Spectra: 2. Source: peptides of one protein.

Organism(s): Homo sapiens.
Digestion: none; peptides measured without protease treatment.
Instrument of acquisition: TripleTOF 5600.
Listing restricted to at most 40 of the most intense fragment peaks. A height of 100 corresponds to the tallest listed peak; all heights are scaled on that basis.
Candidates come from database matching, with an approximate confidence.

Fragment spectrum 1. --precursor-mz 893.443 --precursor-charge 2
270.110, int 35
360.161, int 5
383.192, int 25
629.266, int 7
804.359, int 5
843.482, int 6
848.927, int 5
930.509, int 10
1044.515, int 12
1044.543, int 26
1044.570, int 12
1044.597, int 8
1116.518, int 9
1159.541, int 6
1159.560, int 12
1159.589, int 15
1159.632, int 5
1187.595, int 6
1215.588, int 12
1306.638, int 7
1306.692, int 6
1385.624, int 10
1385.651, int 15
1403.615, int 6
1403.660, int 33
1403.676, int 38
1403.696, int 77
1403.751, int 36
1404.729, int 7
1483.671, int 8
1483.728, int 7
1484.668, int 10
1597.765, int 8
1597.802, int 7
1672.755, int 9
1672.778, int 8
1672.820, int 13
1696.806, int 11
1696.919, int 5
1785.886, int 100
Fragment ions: 270.110 int PGD | 383.192 b(4) | 843.482 y(8) | 848.927 b(16)^2 | 930.509 y(9) | 1044.543 y(10) | 1159.560 y(11) | 1306.638 y(12) | 1403.696 y(13) | 1597.765 b(15) | 1672.778 y(16) | 1696.806 b(16) | 1785.886 precursor
Best hit: LPGDPFDNSSRPSQVVA, probability 0.99

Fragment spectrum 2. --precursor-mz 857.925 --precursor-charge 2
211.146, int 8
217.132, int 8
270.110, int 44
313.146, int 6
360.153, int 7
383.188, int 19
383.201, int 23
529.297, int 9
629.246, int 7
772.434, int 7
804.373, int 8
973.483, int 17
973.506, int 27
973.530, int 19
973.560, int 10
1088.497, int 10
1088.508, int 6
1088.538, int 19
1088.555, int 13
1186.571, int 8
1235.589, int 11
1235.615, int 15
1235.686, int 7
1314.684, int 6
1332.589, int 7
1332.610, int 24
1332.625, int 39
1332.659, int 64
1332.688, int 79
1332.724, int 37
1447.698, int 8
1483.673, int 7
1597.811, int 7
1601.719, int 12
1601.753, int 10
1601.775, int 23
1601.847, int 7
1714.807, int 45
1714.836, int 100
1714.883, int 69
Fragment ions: 211.146 b(2) | 270.110 int PGD | 383.188 b(4) | 529.297 y(5) | 772.434 y(7) | 973.506 y(9) | 1088.538 y(10) | 1186.571 b(11) | 1235.589 y(11) | 1332.659 y(12) | 1447.698 y(13) | 1601.753 y(15) | 1714.836 precursor
Best hit: LPGDPFDNSSRPSQVV, probability 0.99

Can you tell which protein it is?
Elongation factor 2 (EEF2, P13639).

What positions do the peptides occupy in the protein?
LPGDPFDNSSRPSQVV (820-835), LPGDPFDNSSRPSQVVA (820-836).

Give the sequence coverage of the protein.
17 of 858 residues; coverage 2%.